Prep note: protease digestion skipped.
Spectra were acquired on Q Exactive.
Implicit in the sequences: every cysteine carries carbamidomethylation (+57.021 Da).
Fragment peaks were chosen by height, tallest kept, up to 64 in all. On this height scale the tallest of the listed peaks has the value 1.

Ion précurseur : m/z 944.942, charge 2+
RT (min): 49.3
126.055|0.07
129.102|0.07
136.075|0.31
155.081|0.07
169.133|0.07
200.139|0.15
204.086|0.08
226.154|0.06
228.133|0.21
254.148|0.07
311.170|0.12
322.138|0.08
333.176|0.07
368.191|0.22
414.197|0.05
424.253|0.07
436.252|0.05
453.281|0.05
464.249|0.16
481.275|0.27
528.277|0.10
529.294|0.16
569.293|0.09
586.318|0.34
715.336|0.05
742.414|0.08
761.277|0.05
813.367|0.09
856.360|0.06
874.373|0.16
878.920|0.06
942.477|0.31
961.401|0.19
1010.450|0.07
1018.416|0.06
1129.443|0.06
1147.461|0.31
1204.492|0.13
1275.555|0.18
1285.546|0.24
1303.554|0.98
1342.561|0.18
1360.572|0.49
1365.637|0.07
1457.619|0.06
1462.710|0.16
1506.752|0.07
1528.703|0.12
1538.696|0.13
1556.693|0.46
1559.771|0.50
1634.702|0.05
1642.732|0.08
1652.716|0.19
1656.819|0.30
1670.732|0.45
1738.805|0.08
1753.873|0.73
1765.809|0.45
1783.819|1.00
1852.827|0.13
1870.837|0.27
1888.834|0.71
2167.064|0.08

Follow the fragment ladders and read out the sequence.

The uncharged mass of the precursor at m/z 944.942 (2+) is 1887.869 Da.

The y series is read from the C-terminus and starts from water plus a proton (19.018):
y 333.176: +314.158 = a gap, perhaps K + W
y 529.294: +196.118 = a gap, perhaps P + V
y 586.318: +57.024 = G
y 742.414: +156.096 = a gap, perhaps R, or G + V
The last y ion falls 1146.46 short of MH+, which corresponds to an unresolved gap

b-ion ladder, read starting at the N-terminus, from a single proton (1.007):
b 761.277: +760.270 = an unresolved gap
b 874.373: +113.096 = L/I
b 961.401: +87.028 = S
b 1018.416: +57.015 = G
b 1147.461: +129.045 = E
b 1204.492: +57.031 = G
b 1303.554: +99.062 = V
b 1360.572: +57.018 = G
b 1457.619: +97.047 = P
b 1556.693: +99.074 = V
b 1670.732: +114.039 = N
b 1783.819: +113.087 = L/I
How far from the last b ion to MH+ minus water? 87.05 = S

Putting the steps together: [gap 760.270]LSGEGVGPVNLS. This is not a full sequence. L is written for L/I.

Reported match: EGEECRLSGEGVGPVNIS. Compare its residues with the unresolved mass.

760.270 = EGEEC[Carbamidomethyl]R (calculated 760.281)
The peptide's calculated mass is 1887.863 Da.

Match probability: 0.99
Assigned peaks: 155.081 (internal GP), 200.139 (internal NI-28), 228.133 (internal NI), 254.148 (internal VGP), 311.170 (internal PVN), 333.176 (y3), 368.191 (internal GPVN), 424.253 (internal PVNI), 529.294 (y5), 569.293 (y6-17), 586.318 (y6), 742.414 (y8), 761.277 (b6), 856.360 (b7-18), 874.373 (b7), 961.401 (b8), 1018.416 (b9), 1129.443 (b10-18), 1147.461 (b10), 1204.492 (b11), 1275.555 (a12), 1285.546 (b12-18), 1303.554 (b12), 1342.561 (b13-18), 1360.572 (b13), 1457.619 (b14), 1528.703 (a15), 1538.696 (b15-18), 1556.693 (b15), 1642.732 (a16), 1652.716 (b16-18), 1670.732 (b16), 1765.809 (b17-18), 1783.819 (b17)